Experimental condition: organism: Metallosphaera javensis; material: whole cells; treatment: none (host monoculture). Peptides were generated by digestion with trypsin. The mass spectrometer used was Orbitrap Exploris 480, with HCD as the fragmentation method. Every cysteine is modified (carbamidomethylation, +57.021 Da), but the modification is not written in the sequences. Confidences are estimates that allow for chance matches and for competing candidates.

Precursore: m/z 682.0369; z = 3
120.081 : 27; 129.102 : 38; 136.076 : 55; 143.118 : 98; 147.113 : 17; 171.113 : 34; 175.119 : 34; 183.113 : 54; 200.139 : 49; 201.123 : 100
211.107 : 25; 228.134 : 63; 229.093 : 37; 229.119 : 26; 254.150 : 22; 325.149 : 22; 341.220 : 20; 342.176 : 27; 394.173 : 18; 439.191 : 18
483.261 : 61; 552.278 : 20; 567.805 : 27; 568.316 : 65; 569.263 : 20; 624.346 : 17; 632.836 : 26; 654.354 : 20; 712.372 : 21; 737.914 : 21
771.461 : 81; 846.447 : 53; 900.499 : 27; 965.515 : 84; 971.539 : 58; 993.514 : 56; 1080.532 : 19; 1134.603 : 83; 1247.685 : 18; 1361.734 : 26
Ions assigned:
| m/z | ion |
|---|---|
| 147.113 | y1 +K |
| 771.461 | y6 |
| 900.499 | y7 +E |
| 971.539 | y8 +A |
| 1134.603 | y9 +Y |
| 567.805 | y9++ |
| 1247.685 | y10 +I |
| 624.346 | y10++ |
| 1361.734 | y11 +N |
| 737.914 | y12++ +I |
| 229.119 | b2 +EV |
| 129.102 | y1-H2O |
| 211.107 | b2-H2O |
| 325.149 | b3-H2O |
| 439.191 | b4-H2O |
| 552.278 | b5-H2O |
| 201.123 | a2 |
| 200.139 | internal NL-CO |
| 228.134 | internal NL |
| 229.093 | internal NN |
| 341.220 | internal NLI |
| 342.176 | internal NNL |
| 136.076 | immonium Y |
Match: EVNNLINIYAEPE[+14.0157]LK[+14.0157]EK
Probability correct: 35%
Lower-ranked matches: EVNNLINIYAEPELK[+14.0157]E[+14.0157]K (35%); EVNNLINIYAEPE[+14.0157]LKE[+14.0157]K (10%); none of these (20%)